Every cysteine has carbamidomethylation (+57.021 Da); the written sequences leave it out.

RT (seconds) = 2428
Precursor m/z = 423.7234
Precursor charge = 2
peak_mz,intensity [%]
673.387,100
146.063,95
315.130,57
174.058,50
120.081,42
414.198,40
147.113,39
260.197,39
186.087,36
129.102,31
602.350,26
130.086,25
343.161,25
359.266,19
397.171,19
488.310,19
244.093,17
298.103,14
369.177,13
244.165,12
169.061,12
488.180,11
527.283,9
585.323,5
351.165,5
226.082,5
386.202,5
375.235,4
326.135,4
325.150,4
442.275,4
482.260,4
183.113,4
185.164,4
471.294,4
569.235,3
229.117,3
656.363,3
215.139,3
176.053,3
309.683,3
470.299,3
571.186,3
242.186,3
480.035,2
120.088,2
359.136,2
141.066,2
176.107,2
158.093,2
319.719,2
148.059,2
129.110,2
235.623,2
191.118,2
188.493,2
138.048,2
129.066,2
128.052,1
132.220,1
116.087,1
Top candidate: (+42.01)-MANEVIK
Assignment confidence: 0.99
Modified residues: acetylation on the N-terminus; Theoretical neutral mass: 845.4317 Da; Error: +0.7 ppm; Explained intensity: 77%; Cleavages seen: 6 of 6; From protein: Alcohol dehydrogenase class-3 (ADH5, P11766); Protein positions: 1-7; Protein's organism: Homo sapiens; Stretches of unproven order: none
Ions assigned:
- y6, 673.387
- a1, 146.063
- int(ANE), 315.130
- b1, 174.058
- int(ANEV), 414.198
- y1, 147.113
- y2, 260.197
- int(AN), 186.087
- y1-H2O, 129.102
- y5, 602.350
- y1-NH3, 130.086
- int(NEV), 343.161
- y3, 359.266
- y4, 488.310
- int(NE), 244.093
- b4, 488.180
- y5-NH3, 585.323
- int(NE-H2O), 226.082
- int(NEV-H2O), 325.150
- b5-H2O, 569.235
- int(EV), 229.117
- y6-NH3, 656.363
- y4-H2O, 470.299
- y2-H2O, 242.186
- b3, 359.136
- int(AN-CO), 158.093

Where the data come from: The sample is from Homo sapiens. Peptides were produced with trypsin as the protease. The experiment used HCD for fragmentation.